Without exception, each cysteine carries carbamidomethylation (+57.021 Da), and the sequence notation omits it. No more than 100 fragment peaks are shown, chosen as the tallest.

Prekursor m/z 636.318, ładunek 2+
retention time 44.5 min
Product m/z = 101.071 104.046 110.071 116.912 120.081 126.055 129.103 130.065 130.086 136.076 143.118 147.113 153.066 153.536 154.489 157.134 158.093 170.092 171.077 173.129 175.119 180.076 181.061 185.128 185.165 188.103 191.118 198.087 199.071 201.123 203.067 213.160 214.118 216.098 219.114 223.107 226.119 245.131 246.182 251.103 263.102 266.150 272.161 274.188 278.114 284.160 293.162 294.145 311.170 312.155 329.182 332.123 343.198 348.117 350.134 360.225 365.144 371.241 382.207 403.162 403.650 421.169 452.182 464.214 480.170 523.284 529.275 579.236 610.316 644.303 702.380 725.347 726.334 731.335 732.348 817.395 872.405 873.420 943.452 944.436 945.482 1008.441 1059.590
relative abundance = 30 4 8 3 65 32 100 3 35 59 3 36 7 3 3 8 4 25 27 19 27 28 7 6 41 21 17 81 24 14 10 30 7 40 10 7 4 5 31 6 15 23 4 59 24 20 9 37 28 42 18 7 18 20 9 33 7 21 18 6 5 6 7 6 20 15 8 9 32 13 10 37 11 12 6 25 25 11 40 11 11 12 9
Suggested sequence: QSIAFDSYNVK
Match confidence: 0.99
Could also be: none
Elemental formula: C57H86N14O19 | Calculated mass: 1270.6194 Da | Cleavages seen: 9 of 10 | Neutral mass: 1270.621 Da | Order taken from the database: Q1-S2
Fragment ions: 101.071 is a1, 120.081 is imm F, 129.103 is y1-H2O, 130.086 is y1-NH3, 136.076 is imm Y, 147.113 is y1, 157.134 is internal IA-CO, 173.129 is internal SI-CO, 185.128 is internal IA, 188.103 is a2, 191.118 is internal AF-CO, 198.087 is b2-H2O, 199.071 is b2-NH3, 201.123 is internal SI, 203.067 is internal DS, 214.118 is internal NV, 216.098 is b2, 219.114 is internal AF, 223.107 is internal SY-CO, 246.182 is y2, 251.103 is internal SY, 263.102 is internal FD, 272.161 is internal SIA, 278.114 is internal YN, 311.170 is b3-H2O, 312.155 is b3-NH3, 329.182 is b3, 332.123 is internal FDS-H2O, 343.198 is y3-NH3, 350.134 is internal FDS, 360.225 is y3, 365.144 is internal SYN, 382.207 is b4-H2O, 421.169 is internal AFDS, 464.214 is internal SYNV, 480.170 is internal DSYN, 523.284 is y4, 529.275 is b5-H2O, 610.316 is y5, 644.303 is b6-H2O, 725.347 is y6, 731.335 is b7-H2O, 872.405 is y7, 943.452 is y8, 1008.441 is b9-H2O

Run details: Sample conditions: material: cell pellet. Cleaved with trypsin. The mass spectrometer was Q Exactive.